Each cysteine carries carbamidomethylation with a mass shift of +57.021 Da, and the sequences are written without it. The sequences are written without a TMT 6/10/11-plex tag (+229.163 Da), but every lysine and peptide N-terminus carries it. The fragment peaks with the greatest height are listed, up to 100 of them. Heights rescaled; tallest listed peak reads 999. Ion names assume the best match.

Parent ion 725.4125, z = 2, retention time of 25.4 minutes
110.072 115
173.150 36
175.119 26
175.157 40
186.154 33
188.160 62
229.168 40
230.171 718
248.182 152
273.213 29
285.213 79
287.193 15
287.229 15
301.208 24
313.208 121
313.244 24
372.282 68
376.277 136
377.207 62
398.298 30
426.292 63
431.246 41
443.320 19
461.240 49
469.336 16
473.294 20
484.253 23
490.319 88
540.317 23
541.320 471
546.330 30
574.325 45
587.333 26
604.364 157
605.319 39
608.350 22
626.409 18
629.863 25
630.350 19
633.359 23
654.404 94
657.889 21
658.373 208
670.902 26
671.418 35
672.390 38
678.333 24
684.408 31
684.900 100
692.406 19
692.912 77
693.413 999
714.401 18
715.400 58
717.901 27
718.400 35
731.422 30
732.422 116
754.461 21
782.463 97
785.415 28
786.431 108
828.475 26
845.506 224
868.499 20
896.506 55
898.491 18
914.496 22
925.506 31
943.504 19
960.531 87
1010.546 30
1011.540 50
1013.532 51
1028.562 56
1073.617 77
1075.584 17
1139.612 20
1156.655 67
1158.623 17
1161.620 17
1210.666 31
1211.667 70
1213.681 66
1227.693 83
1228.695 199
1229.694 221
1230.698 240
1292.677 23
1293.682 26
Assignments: 230.171 whole tag, 376.277 y(1), 377.207 b(1), 426.292 b(2)-CH4SO, 473.294 y(2)-NH3, 490.319 y(2), 541.320 b(3)-CH4SO, 587.333 y(3)-NH3, 604.364 y(3), 605.319 b(3), 654.404 b(4)-CH4SO, 693.413 p-CH4SO^2, 715.400 y(4)-NH3, 718.400 b(4), 732.422 y(4), 782.463 b(5)-CH4SO, 828.475 y(5)-NH3, 845.506 y(5), 896.506 b(6)-CH4SO, 943.504 y(6)-NH3, 960.531 y(6), 1010.546 b(7)-CH4SO, 1073.617 y(7)
Peptide matches:
* M[Oxidation]LDLQNNK: 99%
Modified residues: oxidation on M1
Molecular formula: C56[13C]8H110N14[15N]2O19S
Calculated monoisotopic mass: 1448.8063 Da
Mass error: +2.9 ppm
Intensity explained: 52%
Cleavages seen: 7 of 7
Protein match: Asporin (ASPN, Q9BXN1)
Protein positions: 106-113

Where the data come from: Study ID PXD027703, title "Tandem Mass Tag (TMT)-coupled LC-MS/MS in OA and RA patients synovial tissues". Sample species: Homo sapiens. Recorded for this sample: run type: fraction series; material: synovial tissue; mixed groups: rheumatoid arthritis pools and osteoarthritis pools; extract: high pH reversed-phase peptide fraction. Digestion protease: trypsin. Instrument: Q Exactive, HCD.